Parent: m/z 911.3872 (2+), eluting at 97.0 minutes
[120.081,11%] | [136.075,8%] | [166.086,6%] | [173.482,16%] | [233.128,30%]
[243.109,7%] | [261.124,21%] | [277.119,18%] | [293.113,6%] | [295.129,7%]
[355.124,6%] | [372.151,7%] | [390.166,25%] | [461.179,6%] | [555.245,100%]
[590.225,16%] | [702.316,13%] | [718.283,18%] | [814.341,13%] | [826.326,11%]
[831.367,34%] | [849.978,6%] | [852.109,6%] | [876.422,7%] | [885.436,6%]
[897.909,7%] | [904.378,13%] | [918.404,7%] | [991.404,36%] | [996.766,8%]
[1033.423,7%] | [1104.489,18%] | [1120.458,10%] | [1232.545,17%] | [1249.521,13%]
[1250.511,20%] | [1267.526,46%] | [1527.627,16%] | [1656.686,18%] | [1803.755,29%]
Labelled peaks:
mz,ion
166.086,y1 +F
295.129,y2 +E
555.245,y4 +PY
702.316,y5 +F
904.378,y7 +DS
991.404,y8 +S
1104.489,y9 +L
1232.545,y10 +Q
461.179,b4
590.225,b5 +E
718.283,b6 +Q
831.367,b7 +L
918.404,b8 +S
1033.423,b9 +D
1120.458,b10 +S
1267.526,b11 +F
1656.686,b14 +PYE
277.119,y2-H2O
814.341,b7-NH3
1249.521,b11-H2O
1250.511,b11-NH3
233.128,internal PY-CO
243.109,internal QN
261.124,internal PY
293.113,internal YE
372.151,internal QNE
390.166,internal PYE
120.081,immonium F
136.075,immonium Y
What it could be:
1. SMQNEQLSDSFPYEF, 99%
Elemental formula: C80H112N18O29S
Monoisotopic mass: 1820.7563 Da
Precursor error: +1.9 ppm
Share of listed intensity explained: 82%
Backbone bonds with an ion: 10 of 14
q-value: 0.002
Organism: Homo sapiens
Order taken from the database: S1-N4, P12-Y13

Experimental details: Organism of origin: Homo sapiens. Recorded for this sample: run type: fraction series; strain: SK-N-MC expressing HLA-A*02:01; material: cells; health: Ewing sarcoma; treatment: untreated; extract: HLA class I peptides (bb7.2 immunoprecipitation); fraction: 9. Digestion enzyme: none used. Mass spectrometer used: Orbitrap Fusion.